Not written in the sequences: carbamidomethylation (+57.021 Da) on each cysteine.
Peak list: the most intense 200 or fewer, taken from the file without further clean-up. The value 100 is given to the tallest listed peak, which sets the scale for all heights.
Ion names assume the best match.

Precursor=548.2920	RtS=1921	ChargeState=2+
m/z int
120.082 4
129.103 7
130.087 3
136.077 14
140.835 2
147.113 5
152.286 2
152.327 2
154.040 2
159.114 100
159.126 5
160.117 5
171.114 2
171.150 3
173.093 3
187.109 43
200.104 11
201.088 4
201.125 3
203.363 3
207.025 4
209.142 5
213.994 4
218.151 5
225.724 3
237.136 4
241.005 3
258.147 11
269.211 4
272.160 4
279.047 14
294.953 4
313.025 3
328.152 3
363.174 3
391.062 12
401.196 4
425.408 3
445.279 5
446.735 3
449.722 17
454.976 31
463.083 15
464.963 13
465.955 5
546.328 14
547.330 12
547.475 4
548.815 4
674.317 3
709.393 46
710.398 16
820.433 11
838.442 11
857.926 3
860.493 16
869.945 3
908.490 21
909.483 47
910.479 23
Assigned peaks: 129.103 y1-18, 130.087 y1-17, 136.077 imm(Y), 147.113 y1, 159.114 a2, 160.117 a2 iso1, 171.114 internal-VA, 173.093 internal-AQ(deam)-28, 187.109 b2, 201.088 internal-AQ(deam), 201.125 y2-17, 218.151 y2, 258.147 b3, 445.279 y5, 546.328 y6, 709.393 y7, 710.398 y7 iso1, 820.433 y8-18, 838.442 y8
Putative peptide: SVAQ(deam)YTGGIAK
Posterior probability: 0.99
Competing matches: none in contention
PTMs: deamidation on Q4 | Chemical formula: C48H78N12O17 | Taxon: Homo sapiens | Precursor neutral mass: 1094.569 Da

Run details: Source species: Homo sapiens. Proteins were proteolysed with trypsin. Method used for fragmentation: HCD.